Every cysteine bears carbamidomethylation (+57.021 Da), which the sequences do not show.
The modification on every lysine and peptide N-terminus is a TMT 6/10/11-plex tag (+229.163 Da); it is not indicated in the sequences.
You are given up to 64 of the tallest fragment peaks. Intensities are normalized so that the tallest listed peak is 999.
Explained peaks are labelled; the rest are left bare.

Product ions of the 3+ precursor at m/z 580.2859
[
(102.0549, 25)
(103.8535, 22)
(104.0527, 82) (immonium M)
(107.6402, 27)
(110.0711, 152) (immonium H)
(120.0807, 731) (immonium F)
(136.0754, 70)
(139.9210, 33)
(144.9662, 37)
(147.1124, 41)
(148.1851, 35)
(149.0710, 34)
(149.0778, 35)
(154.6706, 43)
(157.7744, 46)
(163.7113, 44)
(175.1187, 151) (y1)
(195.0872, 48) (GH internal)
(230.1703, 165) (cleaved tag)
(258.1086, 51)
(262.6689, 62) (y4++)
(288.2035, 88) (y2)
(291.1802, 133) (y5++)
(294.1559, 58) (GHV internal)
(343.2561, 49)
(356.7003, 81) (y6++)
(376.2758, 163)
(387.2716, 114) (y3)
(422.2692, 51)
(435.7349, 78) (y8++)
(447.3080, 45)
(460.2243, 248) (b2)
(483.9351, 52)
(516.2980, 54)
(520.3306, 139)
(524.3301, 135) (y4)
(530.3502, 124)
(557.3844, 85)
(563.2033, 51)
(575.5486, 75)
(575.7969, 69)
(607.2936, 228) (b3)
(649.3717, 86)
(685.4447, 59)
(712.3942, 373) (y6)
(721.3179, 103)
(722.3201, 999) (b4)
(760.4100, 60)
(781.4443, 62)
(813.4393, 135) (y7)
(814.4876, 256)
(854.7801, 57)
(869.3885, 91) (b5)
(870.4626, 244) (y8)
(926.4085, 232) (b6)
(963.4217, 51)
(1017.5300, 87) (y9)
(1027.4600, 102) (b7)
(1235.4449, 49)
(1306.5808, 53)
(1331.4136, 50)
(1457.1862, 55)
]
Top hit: DDFDFGTMGHVIR
Confidence: almost certain
Mods: only the fixed ones | Bond coverage: 11 of 12 | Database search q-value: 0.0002 | Residues the ladder does not order: D1-D2

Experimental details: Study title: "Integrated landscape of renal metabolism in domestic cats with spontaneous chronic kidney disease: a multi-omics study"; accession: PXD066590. Sample source (organism): Felis catus. Sample details: material: kidney medulla. The digest was prepared with trypsin. The data come from Orbitrap Fusion Lumos.